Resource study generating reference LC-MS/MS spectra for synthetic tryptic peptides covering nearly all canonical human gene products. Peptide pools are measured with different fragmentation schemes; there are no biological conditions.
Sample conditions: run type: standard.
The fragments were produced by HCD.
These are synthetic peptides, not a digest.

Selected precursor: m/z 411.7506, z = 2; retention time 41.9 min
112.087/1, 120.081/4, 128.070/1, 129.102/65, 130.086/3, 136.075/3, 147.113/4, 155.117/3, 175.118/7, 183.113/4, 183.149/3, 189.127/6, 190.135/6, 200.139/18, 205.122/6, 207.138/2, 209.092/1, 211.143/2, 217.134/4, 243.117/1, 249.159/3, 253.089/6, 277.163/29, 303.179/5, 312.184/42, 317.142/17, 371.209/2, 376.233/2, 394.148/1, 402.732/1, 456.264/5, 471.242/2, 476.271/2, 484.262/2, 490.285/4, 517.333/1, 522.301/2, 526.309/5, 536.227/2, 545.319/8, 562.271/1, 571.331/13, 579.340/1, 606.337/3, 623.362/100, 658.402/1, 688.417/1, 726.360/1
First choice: AKPLTHR [highly likely, 90%]
Modified residues: none
Elemental formula: C36H63N13O9
Matched intensity: 48%
Precursor neutral mass: 821.487 Da
Order not fixed by the main ion series: L4-H6
Ions assigned:
- imm(R-NH3), 112.087
- y1, 175.118
- b2-NH3, 183.113
- PL-CO internal, 183.149
- b2, 200.139
- PL internal, 211.143
- y5-H2O++, 303.179
- y5++, 312.184
- y6++, 376.233
- y4, 526.309
- y5-NH3, 606.337
- y5, 623.362